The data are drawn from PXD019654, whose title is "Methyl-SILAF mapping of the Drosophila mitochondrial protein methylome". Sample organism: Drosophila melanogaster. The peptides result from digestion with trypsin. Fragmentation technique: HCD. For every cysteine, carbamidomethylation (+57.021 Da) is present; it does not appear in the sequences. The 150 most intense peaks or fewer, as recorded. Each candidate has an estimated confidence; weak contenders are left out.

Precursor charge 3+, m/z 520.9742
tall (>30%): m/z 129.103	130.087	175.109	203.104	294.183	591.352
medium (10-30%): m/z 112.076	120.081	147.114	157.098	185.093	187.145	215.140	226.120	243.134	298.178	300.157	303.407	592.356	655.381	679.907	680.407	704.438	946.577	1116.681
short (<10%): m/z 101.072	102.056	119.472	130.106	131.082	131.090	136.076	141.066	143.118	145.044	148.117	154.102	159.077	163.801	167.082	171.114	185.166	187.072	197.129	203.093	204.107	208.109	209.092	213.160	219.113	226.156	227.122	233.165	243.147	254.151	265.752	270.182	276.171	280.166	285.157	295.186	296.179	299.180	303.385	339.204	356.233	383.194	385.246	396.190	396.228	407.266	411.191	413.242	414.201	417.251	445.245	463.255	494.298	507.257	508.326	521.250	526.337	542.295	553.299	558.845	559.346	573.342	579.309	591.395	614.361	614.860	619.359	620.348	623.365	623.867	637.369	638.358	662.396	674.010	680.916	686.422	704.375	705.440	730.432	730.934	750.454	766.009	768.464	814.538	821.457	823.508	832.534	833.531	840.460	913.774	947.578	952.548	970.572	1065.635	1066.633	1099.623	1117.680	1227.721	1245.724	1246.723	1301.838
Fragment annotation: 147.114: y1, 294.183: y2, 407.266: y3, 494.298: y4, 591.352: y5, 296.179: y5(2+), 704.438: y6, 832.534: y7, 946.577: y8, 1116.681: y10, 558.845: y10(2+), 1245.724: y11, 623.365: y11(2+), 679.907: y12(2+), 730.432: y13(2+), 203.104: b2, 129.103: y1-H2O, 130.087: y1-NH3, 276.171: y2-H2O, 573.342: y5-H2O, 686.422: y6-H2O, 1227.721: y11-H2O, 614.361: y11-H2O(2+), 185.093: b2-H2O, 298.178: b3-H2O, 952.548: b9-H2O, 175.109: a2, 143.118: int(GL-CO), 159.077: int(EG-CO), 171.114: int(GL), 187.072: int(EG), 187.145: int(TI-CO), 197.129: int(TI-H2O), 215.140: int(TI), 243.134: int(IE), 243.147: int(NK), 285.157: int(GLN), 300.157: int(IEG), 356.233: int(LNK), 413.242: int(IEGL), 414.201: int(EGLN), 445.245: int(PSLF), 102.056: Imm-E, 120.081: Imm-F, 130.106: y1-H2O iso1, 131.090: y1-NH3 iso1, 148.117: y1 iso1, 204.107: b2 iso1, 295.186: y2 iso1, 299.180: b3-H2O iso1, 559.346: y10(2+) iso1, 592.356: y5 iso1, 614.860: y11-H2O(2+) iso1, 623.867: y11(2+) iso1, 680.407: y12(2+) iso1, 705.440: y6 iso1, 730.934: y13(2+) iso1, 833.531: y7 iso1, 947.578: y8 iso1, 1117.680: y10 iso1, 1246.723: y11 iso1
Top hit: TTIEGLNKLPSLFK
Certainty: 0.99
Mods: none | Calculated mass: 1559.8923 Da | Matched intensity: 74% | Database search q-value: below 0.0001 | Precursor neutral mass: 1559.901 Da | Order not shown by the fragments: G5-L6